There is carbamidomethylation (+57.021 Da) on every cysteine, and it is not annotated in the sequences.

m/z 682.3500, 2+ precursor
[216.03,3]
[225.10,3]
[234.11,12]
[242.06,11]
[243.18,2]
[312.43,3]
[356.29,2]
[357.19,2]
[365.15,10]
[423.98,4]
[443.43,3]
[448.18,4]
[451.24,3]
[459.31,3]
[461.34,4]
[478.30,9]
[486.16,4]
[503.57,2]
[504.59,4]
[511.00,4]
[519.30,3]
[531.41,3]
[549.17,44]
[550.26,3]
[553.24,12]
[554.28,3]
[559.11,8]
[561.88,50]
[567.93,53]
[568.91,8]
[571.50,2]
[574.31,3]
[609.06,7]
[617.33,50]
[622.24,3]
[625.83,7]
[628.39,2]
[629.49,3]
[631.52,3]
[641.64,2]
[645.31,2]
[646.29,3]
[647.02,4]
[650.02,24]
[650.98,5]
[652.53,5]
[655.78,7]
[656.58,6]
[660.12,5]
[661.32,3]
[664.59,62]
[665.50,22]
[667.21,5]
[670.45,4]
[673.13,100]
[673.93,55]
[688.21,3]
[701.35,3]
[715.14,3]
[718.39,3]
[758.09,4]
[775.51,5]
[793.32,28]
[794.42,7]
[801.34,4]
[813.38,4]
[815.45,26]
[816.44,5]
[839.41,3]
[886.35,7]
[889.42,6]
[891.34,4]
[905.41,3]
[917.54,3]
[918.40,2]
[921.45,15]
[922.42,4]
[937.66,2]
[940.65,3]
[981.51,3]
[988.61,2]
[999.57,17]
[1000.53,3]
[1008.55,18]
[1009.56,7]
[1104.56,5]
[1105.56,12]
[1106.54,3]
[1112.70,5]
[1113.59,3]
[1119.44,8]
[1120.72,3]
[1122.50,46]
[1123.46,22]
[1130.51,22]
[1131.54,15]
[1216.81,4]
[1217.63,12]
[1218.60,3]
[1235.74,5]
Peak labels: 234.11 y2 +SK | 365.15 y3 +M | 478.30 y4 +L | 549.17 y5 +A | 664.59 y6 +D | 793.32 y7 +E | 921.45 y8 +K | 1008.55 y9 +S | 1122.50 y10 +N | 561.88 y10++ | 242.06 b2 +LQ | 356.29 b3 +N | 815.45 b7 | 886.35 b8 +A | 999.57 b9 +L | 1130.51 b10 +M | 1217.63 b11 +S | 646.29 y6-H2O | 1104.56 y10-H2O | 1105.56 y10-NH3 | 225.10 b2-NH3 | 553.24 b5-H2O | 981.51 b9-H2O | 673.13 parent-H2O++ | 550.26 y5 iso1 | 665.50 y6 iso1 | 794.42 y7 iso1 | 816.44 b7 iso1 | 922.42 y8 iso1 | 1000.53 b9 iso1 | 1009.56 y9 iso1 | 1106.54 y10-NH3 iso1 | 1123.46 y10 iso1 | 1131.54 b10 iso1 | 1218.60 b11 iso1
Best candidate: LQNSKEDALMSK (secure)
Molecular formula: C56H98N16O21S | Theoretical neutral mass: 1362.6813 Da | Precursor mass error: +3.0 ppm | Share of listed intensity explained: 60% | Cleavages seen: 10 of 11 | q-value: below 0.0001 | From protein: DNA polymerase I (polA, A0A0H3K8Y7) | Protein positions: 230-241 | Observed mass: 1362.685 Da | Residues the ladder does not order: L1-Q2

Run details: The sample was taken from Staphylococcus aureus subsp. aureus str. Newman. Sample details: strain: Newman; material: cells; medium: chemically defined medium without methionine; treatment: methionine addition after methionine deprivation; dose: 10 mM methionine; time: 240 min after methionine addition; method: Orbitrap Elite, label-free. Protein cleavage by trypsin. For these spectra the fragmentation method was CID. The fragment scans are low resolution (about ±0.5 m/z).